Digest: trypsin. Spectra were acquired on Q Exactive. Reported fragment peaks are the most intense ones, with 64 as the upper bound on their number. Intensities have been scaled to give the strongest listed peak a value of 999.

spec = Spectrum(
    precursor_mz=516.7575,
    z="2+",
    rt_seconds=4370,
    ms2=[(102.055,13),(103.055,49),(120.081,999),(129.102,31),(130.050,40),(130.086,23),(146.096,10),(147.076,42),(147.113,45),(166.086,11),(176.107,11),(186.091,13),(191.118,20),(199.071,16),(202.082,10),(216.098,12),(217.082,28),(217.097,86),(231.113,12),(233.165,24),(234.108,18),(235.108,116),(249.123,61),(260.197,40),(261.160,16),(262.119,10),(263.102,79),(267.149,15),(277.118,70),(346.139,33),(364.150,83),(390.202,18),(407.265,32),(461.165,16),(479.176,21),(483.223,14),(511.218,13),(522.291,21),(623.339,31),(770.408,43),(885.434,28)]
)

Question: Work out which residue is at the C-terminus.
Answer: K, lysine.

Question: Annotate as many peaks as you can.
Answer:
| m/z | ion |
|---|---|
| 120.081 | imm(F) |
| 235.108 | a2 |
| 364.150 | DFT internal |
| 263.102 | b2 |
| 249.123 | FT internal |
| 147.113 | y1 |
| 770.408 | y6 |
| 260.197 | y2 |
| 346.139 | DFT-H2O internal |
| 407.265 | y3 |
| 623.339 | y5 |
| 129.102 | y1-H2O |
| 885.434 | y7 |
| 217.082 | TD internal |
| 233.165 | FL-CO internal |
| 130.086 | y1-NH3 |
| 522.291 | y4 |
| 479.176 | DFTD internal |
| 261.160 | FL internal |
| 199.071 | TD-H2O internal |
| 483.223 | a4 |
| 511.218 | b4 |
| 231.113 | FT-H2O internal |

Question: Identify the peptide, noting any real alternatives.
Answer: FDFTDFLK (0.99)

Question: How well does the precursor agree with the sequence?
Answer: Using the theoretical m/z of 516.7555, one obtains an error of +3.9 ppm.

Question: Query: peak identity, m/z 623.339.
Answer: The peak at m/z 623.339 is assigned to y5, which represents the last 5 residues (TDFLK), charge 1+.

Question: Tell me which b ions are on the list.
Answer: b2 and b4.

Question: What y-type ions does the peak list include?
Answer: y1, y2, y3, y4, y5, y6 and y7.